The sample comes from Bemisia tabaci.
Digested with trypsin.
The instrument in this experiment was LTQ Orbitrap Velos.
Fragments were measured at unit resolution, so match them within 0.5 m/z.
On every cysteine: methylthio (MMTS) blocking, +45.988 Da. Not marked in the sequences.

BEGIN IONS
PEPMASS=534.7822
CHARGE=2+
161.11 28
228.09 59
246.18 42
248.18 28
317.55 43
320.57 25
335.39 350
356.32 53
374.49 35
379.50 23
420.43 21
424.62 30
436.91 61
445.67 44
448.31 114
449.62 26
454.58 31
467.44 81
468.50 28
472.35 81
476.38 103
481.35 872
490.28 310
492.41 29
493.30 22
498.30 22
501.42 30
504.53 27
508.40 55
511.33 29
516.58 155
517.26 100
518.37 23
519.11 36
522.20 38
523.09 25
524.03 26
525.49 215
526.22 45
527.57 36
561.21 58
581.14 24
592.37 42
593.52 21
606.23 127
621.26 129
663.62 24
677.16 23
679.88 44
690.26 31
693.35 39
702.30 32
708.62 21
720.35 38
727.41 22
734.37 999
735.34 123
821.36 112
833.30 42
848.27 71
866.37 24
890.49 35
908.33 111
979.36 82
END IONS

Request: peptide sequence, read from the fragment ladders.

Precursor: m/z 534.7822; charge: 2+; neutral mass: 1067.550 Da.

y series, reading in from the C-terminus, initial value water plus a proton (19.018):
y2 161.11: +142.09 = tentatively A + A
y3 248.18: +87.07 = S
y4 335.39: +87.21 = S
y5 448.31: +112.92 = L/I
y6 561.21: +112.90 = L/I
y7 690.26: +129.05 = E
Mass difference, last y ion to MH+: 378.30 = an unassigned stretch

b series, read from the N-terminus, starting from a proton (1.007):
b(n) 621.26: +620.25 = an unassigned stretch
b(n) 734.37: +113.11 = L/I
b(n) 821.36: +86.99 = S
b(n) 908.33: +86.97 = S
b(n) 979.36: +71.03 = A
Remainder from the last b ion to MH+ minus water: 71.19 = A

Sequence with mass gaps: [378.30]ELLSSAA. Read L as L or I.

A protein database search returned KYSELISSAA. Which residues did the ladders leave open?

The gap of 378.30 is KYS, calculated 378.190.
The peptide's calculated mass is 1067.550 Da.

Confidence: 99%
Fragment annotation:
734.37 b6
481.35 b9-H2O^2+
335.39 y4
490.28 b9^2+ or b4-H2O
525.49 precursor-H2O^2+
621.26 b5
735.34 b6 iso1
448.31 y5
821.36 b7
908.33 b8
979.36 b9
561.21 y6
890.49 b8-H2O
690.26 y7
248.18 y3
161.11 y2